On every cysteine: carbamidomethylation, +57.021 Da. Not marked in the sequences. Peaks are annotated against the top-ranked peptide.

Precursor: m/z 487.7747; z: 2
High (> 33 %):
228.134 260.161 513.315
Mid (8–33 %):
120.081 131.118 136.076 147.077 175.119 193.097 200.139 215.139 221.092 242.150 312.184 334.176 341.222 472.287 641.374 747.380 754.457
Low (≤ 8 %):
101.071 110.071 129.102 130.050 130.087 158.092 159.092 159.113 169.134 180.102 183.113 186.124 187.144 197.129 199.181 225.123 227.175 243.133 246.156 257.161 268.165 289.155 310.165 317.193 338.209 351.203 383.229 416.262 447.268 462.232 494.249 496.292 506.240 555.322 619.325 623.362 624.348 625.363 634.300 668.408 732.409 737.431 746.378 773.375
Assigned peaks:
mz,ion
175.119,y1 +R
246.156,y2 +A
317.193,y3 +A
416.262,y4 +V
513.315,y5 +P
257.161,y5++
641.374,y6 +Q
754.457,y7 +L
221.092,b2 +GY
334.176,b3 +L
462.232,b4 +Q
158.092,y1-NH3
496.292,y5-NH3
624.348,y6-NH3
737.431,y7-NH3
193.097,a2
169.134,internal PV-CO
197.129,internal PV
242.150,internal LQ
268.165,internal PVA
101.071,Q immonium
136.076,Y immonium
Possible identities:
- GYLQPVAAR: confident
Chemical formula: C44H71N13O12
Explained intensity: 50%
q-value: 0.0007
Species: Burkholderia thailandensis
Order taken from the database: G1-Y2

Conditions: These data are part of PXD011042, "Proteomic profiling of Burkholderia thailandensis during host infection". Species listed for the study: Homo sapiens and Burkholderia thailandensis. Click reaction with biotin-alkyne and streptavidin enrichment; short SDS-PAGE lane cut into 10 bands, in-gel trypsin digestion; nanoLC C18 coupled to Q Exactive, data-dependent top-15, label-free spectral counting. The sample: extract: total lysate (input); fraction: gel band 9. Proteins were proteolysed with trypsin. Spectra were acquired on Q Exactive.